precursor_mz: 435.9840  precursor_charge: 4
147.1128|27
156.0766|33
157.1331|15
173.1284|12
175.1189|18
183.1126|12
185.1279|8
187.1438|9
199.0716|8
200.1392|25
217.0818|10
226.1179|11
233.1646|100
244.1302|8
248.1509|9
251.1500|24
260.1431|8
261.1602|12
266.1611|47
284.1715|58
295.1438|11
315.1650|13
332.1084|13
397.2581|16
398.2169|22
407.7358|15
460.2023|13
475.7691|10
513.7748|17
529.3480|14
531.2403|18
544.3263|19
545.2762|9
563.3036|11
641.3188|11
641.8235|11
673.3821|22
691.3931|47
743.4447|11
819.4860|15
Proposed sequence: FIAKDTDMKFFIHK
Confidence in the match: firm, 99%
Elemental formula: C83H125N19O20S
Precursor error: -0.0 ppm
Precursor neutral mass: 1739.907 Da
Peak identities:
147.1128|27 y1
156.0766|33 none
157.1331|15 internal IA-CO
173.1284|12 none
175.1189|18 none
183.1126|12 none
185.1279|8 internal IA
187.1438|9 none
199.0716|8 internal DT-H2O
200.1392|25 internal AK
217.0818|10 internal DT
226.1179|11 none
233.1646|100 a2
244.1302|8 internal KD
248.1509|9 none
251.1500|24 internal IH
260.1431|8 internal MK
261.1602|12 b2
266.1611|47 y2-H2O
284.1715|58 y2
295.1438|11 internal FF
315.1650|13 internal AKD
332.1084|13 internal DTD
397.2581|16 y3
398.2169|22 internal FIH
407.7358|15 none
460.2023|13 internal KDTD
475.7691|10 y7^2+
513.7748|17 none
529.3480|14 none
531.2403|18 none
544.3263|19 y4
545.2762|9 none
563.3036|11 none
641.3188|11 y10^2+
641.8235|11 y10^2+ M+1
673.3821|22 none
691.3931|47 y5
743.4447|11 none
819.4860|15 y6

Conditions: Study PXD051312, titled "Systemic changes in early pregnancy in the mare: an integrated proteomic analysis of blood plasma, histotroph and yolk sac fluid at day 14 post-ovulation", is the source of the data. The specimen is from Equus caballus. Digestion enzyme: trypsin. Fragmentation technique: HCD.